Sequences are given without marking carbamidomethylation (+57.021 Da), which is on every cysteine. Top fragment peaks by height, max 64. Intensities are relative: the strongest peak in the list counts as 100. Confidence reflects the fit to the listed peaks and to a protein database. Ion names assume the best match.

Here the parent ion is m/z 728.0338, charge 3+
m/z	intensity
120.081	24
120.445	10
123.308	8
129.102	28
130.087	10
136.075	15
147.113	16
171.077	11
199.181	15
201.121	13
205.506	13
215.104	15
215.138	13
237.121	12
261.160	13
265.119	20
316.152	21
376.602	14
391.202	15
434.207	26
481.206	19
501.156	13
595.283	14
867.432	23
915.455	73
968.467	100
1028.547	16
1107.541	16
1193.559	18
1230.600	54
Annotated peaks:
m/z 147.113: y1 +K
m/z 867.432: y7
m/z 434.207: y7^2
m/z 968.467: y8 +T
m/z 215.104: b2 +VD
m/z 316.152: b3 +T
m/z 129.102: y1-H2O
m/z 130.087: y1-NH3
m/z 136.075: Y immonium
First choice: VDTLDQQLTSITNENSYLK [0.90]
Chemical formula: C93H152N24O36 | Monoisotopic mass: 2181.0801 Da | Precursor error: -0.2 ppm | Intensity explained: 39% | Protein match: GRIP and coiled-coil domain-containing protein 2-like isoform X1 (LOC113492738, A0A7E5VCZ7) | Organism: Trichoplusia ni | Observed mass: 2181.080 Da | Order taken from the database: V1-D2, L4-I11, N13-L18

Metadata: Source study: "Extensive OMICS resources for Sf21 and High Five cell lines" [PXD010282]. Organisms in this study: Spodoptera frugiperda and Trichoplusia ni. Experimental condition: strain: High Five; material: cells; extract: tryptic peptides, high pH reversed-phase prefractionated; method: MaxQuant Andromeda peak list, HCD FTMS. For digestion, trypsin was used. Peaks come from MaxQuant's processed lists, in which most multiply charged fragments are given as 1+.